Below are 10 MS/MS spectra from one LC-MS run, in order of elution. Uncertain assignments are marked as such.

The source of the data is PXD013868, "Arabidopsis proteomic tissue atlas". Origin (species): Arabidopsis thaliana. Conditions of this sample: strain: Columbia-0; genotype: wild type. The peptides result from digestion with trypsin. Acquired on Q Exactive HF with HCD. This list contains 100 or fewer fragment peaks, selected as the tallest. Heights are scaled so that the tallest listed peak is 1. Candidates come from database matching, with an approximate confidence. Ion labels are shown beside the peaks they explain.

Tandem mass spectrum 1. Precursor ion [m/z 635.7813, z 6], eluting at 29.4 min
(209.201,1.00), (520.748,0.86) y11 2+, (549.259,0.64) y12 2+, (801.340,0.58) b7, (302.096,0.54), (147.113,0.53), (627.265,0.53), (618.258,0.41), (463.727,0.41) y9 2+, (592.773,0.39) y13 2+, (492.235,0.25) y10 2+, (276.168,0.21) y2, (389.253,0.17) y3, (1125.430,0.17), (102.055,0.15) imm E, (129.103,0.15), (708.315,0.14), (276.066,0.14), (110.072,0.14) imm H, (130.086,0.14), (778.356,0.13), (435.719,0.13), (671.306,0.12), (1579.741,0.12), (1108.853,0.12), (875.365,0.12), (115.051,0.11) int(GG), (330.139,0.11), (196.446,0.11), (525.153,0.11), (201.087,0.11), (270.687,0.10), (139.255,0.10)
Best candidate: DRDADIDPNEHSSAGKDQSTPGSGGESGGGGGGDNHITR with an M+2 precursor
Est. probability: 0.55

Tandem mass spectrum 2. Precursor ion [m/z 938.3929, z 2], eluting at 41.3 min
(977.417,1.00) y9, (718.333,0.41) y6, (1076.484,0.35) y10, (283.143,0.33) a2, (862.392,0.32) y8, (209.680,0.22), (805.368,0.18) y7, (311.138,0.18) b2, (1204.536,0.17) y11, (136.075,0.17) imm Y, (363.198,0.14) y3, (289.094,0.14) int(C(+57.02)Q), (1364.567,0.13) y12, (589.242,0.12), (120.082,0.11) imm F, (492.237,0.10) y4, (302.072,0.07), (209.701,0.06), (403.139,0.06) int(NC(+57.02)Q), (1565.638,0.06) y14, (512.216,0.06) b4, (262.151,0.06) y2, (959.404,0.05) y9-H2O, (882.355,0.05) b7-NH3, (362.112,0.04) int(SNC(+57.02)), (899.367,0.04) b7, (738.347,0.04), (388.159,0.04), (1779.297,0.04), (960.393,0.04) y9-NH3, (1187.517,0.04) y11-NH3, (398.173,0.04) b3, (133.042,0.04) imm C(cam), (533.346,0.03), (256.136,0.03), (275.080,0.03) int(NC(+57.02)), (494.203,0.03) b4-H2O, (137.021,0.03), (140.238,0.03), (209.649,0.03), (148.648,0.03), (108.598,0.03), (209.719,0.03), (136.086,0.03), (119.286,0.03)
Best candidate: FYSNC(+57.02)QVN(+0.98)GSPEETSR
Est. probability: 0.99

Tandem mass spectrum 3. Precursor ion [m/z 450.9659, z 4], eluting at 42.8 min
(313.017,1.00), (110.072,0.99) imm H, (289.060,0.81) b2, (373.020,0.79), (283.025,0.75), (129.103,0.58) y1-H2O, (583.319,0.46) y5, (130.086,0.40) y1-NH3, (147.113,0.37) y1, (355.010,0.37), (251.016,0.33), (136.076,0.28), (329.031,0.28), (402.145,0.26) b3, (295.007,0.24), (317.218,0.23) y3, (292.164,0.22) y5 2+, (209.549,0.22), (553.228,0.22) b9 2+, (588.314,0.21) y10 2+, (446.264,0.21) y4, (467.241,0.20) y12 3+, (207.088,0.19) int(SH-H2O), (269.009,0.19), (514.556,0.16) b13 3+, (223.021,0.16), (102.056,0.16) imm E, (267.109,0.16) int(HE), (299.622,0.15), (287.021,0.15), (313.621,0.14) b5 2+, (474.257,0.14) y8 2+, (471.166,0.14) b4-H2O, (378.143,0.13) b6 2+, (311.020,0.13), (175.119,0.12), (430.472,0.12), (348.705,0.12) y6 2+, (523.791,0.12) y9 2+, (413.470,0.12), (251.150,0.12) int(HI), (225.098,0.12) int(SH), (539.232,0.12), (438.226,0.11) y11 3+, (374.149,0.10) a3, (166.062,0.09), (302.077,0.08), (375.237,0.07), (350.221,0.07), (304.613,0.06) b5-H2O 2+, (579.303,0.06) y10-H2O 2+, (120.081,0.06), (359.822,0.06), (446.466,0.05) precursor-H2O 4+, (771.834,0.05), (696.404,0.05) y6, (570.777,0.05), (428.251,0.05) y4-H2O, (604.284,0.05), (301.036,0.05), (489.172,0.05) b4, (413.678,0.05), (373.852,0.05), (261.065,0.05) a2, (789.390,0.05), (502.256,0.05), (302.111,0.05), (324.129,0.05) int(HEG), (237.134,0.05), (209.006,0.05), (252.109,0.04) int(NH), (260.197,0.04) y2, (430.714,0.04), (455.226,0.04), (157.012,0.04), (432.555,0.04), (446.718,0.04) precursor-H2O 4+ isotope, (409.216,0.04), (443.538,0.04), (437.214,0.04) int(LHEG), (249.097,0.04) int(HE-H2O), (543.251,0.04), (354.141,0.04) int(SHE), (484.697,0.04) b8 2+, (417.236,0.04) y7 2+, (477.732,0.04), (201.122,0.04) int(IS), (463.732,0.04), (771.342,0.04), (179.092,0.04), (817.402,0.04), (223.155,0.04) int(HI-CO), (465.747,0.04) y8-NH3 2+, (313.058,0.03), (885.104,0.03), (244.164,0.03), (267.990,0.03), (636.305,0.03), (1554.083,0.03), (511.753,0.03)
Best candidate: C(+47.98)HISHEVNHLHEGLK
Est. probability: 0.85

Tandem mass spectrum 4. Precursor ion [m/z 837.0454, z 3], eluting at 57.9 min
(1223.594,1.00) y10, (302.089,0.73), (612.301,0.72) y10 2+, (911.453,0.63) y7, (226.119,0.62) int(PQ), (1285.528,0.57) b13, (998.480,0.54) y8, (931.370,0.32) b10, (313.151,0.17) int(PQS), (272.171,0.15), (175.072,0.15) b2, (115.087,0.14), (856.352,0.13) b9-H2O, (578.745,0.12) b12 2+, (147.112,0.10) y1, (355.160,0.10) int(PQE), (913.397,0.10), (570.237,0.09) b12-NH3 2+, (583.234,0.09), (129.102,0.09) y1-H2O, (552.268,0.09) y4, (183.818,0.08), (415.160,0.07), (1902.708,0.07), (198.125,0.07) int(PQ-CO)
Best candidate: SSEASHSTSGPQEPQSPYVEEFK with an M+1 precursor
Est. probability: 0.90

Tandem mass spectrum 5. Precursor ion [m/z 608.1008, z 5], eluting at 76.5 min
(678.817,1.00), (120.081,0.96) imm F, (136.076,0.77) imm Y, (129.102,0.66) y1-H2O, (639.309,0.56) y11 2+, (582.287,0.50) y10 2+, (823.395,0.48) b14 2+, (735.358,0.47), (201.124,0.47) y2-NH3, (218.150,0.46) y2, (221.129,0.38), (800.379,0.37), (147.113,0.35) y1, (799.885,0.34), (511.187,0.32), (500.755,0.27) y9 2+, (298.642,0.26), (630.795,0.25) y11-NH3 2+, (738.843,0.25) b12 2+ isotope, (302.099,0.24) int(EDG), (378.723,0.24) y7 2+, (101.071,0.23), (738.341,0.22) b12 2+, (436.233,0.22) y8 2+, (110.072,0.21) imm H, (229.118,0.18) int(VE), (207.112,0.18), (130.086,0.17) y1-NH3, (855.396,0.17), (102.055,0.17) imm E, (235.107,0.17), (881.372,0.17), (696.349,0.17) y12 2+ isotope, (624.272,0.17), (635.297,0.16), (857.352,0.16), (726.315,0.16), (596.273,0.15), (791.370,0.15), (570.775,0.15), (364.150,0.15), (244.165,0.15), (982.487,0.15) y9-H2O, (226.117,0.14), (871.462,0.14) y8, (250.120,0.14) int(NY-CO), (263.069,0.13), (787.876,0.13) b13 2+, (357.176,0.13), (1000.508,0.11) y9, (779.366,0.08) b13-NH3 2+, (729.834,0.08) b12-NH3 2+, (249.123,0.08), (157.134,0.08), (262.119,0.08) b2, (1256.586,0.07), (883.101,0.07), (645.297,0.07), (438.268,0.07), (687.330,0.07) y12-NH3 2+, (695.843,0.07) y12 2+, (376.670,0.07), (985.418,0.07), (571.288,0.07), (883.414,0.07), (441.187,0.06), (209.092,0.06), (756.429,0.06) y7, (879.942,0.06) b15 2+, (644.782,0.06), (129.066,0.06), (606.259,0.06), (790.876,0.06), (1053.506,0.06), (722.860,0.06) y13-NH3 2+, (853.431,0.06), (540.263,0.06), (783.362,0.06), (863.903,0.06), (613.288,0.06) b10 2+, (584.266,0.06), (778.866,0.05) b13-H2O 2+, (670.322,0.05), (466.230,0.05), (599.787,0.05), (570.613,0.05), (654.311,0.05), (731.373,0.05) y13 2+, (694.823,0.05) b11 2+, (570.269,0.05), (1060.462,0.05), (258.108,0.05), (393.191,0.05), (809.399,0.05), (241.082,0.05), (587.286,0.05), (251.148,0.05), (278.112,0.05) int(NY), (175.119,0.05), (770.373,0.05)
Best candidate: FNKPSGYFFHYSVAINYEDGRPVEAK with an M+1 precursor
Est. probability: 0.99

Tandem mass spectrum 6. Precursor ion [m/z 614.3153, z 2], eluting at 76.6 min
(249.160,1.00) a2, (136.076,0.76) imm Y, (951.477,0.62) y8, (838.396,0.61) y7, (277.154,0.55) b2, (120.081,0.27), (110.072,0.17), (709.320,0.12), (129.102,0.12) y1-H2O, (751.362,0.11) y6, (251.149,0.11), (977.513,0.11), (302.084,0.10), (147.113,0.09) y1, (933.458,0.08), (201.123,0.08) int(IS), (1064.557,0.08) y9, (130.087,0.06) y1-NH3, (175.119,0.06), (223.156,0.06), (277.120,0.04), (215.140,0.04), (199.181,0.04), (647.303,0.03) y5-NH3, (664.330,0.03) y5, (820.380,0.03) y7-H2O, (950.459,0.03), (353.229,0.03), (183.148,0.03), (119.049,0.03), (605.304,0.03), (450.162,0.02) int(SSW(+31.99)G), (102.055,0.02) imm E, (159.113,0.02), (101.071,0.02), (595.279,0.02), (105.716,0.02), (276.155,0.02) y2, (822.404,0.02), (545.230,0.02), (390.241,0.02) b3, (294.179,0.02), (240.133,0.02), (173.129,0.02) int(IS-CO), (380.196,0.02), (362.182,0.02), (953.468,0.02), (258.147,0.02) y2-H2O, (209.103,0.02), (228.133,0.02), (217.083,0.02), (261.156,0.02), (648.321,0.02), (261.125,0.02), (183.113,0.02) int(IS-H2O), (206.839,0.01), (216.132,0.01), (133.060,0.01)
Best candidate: YLISSW(+31.99)GIEK
Est. probability: 0.85

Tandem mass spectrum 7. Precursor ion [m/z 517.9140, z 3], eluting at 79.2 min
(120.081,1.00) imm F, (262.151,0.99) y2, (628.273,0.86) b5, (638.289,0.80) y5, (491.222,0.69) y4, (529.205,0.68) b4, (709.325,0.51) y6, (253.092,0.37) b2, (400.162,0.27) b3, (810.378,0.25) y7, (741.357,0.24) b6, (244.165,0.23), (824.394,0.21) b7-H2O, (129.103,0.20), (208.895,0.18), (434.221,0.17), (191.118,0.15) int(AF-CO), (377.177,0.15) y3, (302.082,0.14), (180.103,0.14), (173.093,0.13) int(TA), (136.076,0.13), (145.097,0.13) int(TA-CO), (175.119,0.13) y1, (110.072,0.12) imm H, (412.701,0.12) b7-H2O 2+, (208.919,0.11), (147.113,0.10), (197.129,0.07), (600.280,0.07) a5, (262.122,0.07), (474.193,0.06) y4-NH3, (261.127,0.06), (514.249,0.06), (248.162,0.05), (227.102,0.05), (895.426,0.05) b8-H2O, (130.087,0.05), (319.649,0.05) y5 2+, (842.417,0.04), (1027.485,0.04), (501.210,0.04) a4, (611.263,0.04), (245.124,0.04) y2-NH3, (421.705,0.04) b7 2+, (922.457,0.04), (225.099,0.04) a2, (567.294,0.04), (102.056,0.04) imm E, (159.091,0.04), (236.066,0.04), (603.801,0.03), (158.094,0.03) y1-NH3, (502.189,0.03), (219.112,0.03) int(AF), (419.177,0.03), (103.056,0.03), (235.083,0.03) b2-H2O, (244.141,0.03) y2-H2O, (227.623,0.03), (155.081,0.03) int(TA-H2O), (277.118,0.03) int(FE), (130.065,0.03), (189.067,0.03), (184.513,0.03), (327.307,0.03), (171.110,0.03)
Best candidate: DHFEVLTAFNDSR with an M+1 precursor
Est. probability: 0.99

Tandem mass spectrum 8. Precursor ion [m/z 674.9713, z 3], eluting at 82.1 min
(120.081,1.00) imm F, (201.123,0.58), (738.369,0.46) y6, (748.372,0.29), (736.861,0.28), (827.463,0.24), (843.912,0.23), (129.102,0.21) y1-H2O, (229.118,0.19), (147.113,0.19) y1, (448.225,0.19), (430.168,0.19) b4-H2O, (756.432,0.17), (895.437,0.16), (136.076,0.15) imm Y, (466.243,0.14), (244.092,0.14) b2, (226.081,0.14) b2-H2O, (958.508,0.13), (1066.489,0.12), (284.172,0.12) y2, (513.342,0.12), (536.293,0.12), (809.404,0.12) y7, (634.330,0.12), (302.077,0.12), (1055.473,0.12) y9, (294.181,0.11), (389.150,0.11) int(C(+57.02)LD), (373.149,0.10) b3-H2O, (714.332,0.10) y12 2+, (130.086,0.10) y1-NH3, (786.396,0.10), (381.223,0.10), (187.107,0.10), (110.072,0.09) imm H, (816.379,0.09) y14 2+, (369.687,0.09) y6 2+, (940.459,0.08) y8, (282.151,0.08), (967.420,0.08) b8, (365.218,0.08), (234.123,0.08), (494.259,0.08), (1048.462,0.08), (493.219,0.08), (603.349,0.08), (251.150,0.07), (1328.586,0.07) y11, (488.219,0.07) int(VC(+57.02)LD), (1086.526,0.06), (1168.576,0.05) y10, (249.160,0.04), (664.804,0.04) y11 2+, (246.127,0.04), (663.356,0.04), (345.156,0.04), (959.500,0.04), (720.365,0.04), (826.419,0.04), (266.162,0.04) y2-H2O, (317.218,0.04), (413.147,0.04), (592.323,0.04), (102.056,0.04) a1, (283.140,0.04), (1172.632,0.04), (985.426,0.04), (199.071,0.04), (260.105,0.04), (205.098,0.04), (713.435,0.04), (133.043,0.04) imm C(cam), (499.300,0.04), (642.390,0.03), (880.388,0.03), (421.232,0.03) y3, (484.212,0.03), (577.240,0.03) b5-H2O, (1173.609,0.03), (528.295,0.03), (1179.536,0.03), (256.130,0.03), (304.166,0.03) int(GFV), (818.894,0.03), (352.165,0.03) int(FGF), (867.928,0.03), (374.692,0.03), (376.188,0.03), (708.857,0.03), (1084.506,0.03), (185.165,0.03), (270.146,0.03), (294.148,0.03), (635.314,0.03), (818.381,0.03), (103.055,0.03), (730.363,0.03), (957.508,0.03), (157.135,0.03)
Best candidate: ENFGFVC(+57.02)LDMAPGYHHK with an M+1 precursor
Est. probability: 0.99

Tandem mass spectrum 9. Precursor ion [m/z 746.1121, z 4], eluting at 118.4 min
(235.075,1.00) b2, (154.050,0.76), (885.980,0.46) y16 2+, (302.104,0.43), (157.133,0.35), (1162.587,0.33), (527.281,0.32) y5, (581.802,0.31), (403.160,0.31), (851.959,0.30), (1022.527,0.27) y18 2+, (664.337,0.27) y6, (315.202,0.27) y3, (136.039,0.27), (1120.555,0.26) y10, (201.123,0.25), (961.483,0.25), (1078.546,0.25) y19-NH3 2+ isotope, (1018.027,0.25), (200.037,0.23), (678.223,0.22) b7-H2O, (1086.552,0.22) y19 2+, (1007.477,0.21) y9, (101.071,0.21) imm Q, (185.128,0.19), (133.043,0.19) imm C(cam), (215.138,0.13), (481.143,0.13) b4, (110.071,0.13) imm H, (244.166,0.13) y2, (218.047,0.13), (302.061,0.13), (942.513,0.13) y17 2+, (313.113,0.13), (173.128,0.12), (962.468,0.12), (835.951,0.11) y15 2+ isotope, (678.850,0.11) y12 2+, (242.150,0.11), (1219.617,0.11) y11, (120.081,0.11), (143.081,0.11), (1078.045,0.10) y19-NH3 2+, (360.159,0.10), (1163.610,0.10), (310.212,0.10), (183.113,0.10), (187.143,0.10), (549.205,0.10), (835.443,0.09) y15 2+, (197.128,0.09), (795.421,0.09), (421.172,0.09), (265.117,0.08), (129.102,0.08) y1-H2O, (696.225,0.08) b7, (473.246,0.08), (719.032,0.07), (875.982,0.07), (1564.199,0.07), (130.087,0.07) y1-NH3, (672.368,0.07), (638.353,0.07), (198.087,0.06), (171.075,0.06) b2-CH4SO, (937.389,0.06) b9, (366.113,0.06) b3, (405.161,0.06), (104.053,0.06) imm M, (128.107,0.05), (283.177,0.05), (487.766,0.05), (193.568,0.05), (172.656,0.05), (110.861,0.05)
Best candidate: SM(+15.99)MDGGTIQC(+57.02)LTSILHVIDLDHPDAPK with an M+1 precursor
Est. probability: 0.99

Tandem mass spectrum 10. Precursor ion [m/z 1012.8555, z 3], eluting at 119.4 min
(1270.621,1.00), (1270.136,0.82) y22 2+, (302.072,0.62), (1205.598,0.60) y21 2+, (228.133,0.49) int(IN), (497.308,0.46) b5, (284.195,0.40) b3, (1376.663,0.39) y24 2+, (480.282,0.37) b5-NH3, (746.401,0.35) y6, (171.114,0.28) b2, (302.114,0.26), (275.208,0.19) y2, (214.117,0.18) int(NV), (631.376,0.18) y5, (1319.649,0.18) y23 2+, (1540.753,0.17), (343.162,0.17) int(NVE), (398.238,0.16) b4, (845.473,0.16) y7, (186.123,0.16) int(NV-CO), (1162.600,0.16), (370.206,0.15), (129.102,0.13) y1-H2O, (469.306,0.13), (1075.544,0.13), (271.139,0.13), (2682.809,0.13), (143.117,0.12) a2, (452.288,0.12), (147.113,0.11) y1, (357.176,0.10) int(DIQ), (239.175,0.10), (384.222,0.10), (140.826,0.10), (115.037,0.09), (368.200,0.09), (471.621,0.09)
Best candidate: GLINVESSSTIESELQENFIVDIQDKK with an M+1 precursor
Est. probability: 0.90